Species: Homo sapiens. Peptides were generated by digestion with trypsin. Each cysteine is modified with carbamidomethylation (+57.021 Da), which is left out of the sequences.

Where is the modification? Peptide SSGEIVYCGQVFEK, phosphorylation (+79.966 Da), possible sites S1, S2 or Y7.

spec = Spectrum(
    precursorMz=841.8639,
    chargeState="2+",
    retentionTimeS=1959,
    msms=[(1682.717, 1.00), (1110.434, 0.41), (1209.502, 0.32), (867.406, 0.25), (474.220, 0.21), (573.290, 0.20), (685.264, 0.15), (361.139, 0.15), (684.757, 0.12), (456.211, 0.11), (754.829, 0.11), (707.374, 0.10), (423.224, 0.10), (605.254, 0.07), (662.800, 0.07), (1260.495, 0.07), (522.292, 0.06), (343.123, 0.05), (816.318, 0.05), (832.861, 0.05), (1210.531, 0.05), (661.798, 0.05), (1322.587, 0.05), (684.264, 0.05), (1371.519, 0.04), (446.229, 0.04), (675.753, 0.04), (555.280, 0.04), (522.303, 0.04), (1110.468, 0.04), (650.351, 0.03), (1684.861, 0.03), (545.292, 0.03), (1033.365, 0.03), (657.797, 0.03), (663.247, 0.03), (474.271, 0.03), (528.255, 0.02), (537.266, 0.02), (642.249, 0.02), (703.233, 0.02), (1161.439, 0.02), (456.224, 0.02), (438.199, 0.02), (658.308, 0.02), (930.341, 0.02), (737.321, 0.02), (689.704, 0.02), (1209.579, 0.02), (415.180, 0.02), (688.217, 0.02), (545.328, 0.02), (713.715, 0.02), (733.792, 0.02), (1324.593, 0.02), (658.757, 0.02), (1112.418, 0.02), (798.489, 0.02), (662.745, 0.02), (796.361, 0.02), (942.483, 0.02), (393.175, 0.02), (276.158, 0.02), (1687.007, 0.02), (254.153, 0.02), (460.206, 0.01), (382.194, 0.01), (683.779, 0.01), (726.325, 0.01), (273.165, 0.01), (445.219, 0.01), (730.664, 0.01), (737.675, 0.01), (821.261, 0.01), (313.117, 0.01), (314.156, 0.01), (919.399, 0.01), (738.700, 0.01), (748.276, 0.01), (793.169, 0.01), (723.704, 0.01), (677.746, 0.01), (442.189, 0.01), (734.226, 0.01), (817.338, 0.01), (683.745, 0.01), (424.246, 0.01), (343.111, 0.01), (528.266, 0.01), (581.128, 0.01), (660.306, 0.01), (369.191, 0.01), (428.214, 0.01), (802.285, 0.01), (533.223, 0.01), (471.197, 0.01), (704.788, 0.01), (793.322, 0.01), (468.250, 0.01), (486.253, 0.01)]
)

Position of the modification: Y7. Written out: SSGEIVY(ph)CGQVFEK. Take b5 at 474.220, y8 at 1110.434 and y9 at 1209.502: this evidence fits Y7 and not S2. The signal assigned to b5 at 474.220, y8 at 1110.434 and y9 at 1209.502 is compatible with Y7 and not with S1.

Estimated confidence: 0.99
Ion assignments:
mz,ion
276.158,y2
343.123,b4-H2O
361.139,b4
423.224,y3
446.229,a5
456.211,b5-H2O
474.220,b5
522.292,y4
545.292,a6
555.280,b6-H2O
573.290,b6
605.254,y9^2
650.351,y5
661.798,y10^2
707.374,y6
726.325,y11^2
754.829,y12^2
816.318,b7
832.861,prec-H2O^2
867.406,y7
1033.365,b9
1110.434,y8
1161.439,b10
1209.502,y9
1260.495,b11
1322.587,y10
1682.717,prec